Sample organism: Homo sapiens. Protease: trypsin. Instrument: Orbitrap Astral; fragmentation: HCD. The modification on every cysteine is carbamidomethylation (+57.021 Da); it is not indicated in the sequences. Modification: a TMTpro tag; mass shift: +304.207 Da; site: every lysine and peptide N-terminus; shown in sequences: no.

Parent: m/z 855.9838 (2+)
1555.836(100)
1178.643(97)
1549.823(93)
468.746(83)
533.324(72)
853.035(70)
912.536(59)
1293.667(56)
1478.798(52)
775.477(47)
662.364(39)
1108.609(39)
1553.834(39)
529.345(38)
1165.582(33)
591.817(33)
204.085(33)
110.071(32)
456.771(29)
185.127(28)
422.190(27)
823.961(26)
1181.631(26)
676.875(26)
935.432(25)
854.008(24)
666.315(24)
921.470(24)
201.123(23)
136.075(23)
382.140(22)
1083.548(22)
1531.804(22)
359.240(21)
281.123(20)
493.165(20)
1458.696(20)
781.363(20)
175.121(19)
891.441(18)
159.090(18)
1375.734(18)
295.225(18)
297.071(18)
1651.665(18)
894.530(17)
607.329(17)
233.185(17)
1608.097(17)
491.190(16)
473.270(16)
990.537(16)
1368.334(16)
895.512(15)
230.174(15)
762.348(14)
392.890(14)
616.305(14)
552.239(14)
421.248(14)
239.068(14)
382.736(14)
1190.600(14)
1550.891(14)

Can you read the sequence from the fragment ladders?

The precursor appears at m/z 855.9838 with charge 2+; its neutral mass is 1709.953 Da.

y ions in order from the C-terminus, measured from water plus a proton (19.018):
y1 175.121: +156.103 = R
y3 359.240: +184.119 = a gap (could be A + L/I, in either order)
y5 529.345: +170.105 = a gap (could be A + V, or G + L/I, in either order)
y7 775.477: +246.132 = a gap (could be F + V, in either order)
y8 912.536: +137.059 = H
y10 1178.643: +266.107 = a gap (could be E + H, in either order)
y11 1293.667: +115.024 = D
From the last y ion to the whole peptide (MH+): 417.29 = L/I with the terminal +304.21

b ladder (N-terminus first), start = proton (1.007):
b2 533.324: +532.317 = a gap (could be D + L/I, or E + V, or M + P, after taking off the terminal +304.21, in either order)
b3 662.364: +129.040 = E
b ion 1083.548: +421.184 = a stretch that the mass alone does not identify

b 662.364 plus y 912.536 differs from the neutral mass plus two protons by 137.07 = H
b 1083.548 plus y 775.477 differs from the neutral mass plus two protons by 147.06 = F
b 1083.548 plus y 529.345 differs from the neutral mass plus two protons by 99.07 = V

These steps get as far as LDEHHFV(170.105 Da)(184.119 Da)R, leaving the gaps open. Mass does not tell L from I, so L stands for either.

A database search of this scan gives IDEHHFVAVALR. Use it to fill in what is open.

The gap of 170.105 is AV, calculated 170.106.
The gap of 184.119 is AL, calculated 184.121.
Peptide mass: 1709.954 Da (calculated).

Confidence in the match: secure
Labelled peaks: 1178.643 is y_10 | 533.324 is b_2 | 912.536 is y_8 | 1293.667 is y_11 | 775.477 is y_7 | 662.364 is b_3 | 529.345 is y_5 | 591.817 is b_7^2 | 110.071 is immonium H | 456.771 is y_8^2 | 422.190 is int HHF | 676.875 is b_9^2 | 1083.548 is b_6 | 359.240 is y_3 | 175.121 is y_1 | 895.512 is y_8-NH3